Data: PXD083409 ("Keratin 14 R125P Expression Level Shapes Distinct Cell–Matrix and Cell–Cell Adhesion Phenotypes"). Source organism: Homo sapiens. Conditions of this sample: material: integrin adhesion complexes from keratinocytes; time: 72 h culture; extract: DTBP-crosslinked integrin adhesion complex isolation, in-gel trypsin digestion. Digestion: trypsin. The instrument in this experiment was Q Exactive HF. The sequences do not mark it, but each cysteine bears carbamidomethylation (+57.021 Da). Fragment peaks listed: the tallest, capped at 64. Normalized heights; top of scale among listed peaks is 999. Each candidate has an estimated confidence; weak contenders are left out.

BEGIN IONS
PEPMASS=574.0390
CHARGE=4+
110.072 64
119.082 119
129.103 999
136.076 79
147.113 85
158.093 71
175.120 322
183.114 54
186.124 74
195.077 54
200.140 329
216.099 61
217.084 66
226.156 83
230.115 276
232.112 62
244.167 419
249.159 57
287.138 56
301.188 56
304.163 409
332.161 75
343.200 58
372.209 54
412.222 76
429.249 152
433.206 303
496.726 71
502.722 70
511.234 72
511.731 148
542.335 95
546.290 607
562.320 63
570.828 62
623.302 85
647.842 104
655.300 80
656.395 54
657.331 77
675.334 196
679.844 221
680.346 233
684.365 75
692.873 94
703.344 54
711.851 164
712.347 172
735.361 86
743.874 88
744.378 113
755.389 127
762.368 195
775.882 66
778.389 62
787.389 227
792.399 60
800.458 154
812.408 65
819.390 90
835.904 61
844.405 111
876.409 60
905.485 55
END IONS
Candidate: AKTQINSQLRPM[Oxidation]M[Oxidation]SELEER, 0.99
Theoretical neutral mass: 2292.1202 Da
Mass error: +2.9 ppm
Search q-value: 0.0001
Order not shown by the fragments: A1-K2, Q8-L9, P11-M12
Fragment matches: 158.093 y1-NH3 | 175.120 y1 | 183.114 b2-NH3 | 200.140 b2 | 216.099 internal SQ | 217.084 internal SE | 230.115 internal TQ | 287.138 y2-NH3 | 301.188 b3 | 304.163 y2 | 343.200 internal TQI | 372.209 b7++ | 412.222 b4-NH3 | 429.249 b4 | 433.206 y3 | 542.335 b5 | 546.290 y4 | 562.320 b10-NH3++ | 570.828 b10++ | 623.302 y10-CH4SO++ | 655.300 y10++ | 675.334 y5 | 684.365 b12-NH3++ | 692.873 b12++ | 762.368 y6 | 787.389 y13-CH4SO++ | 819.390 y13++ | 844.405 y14-CH4SO++ | 876.409 y14++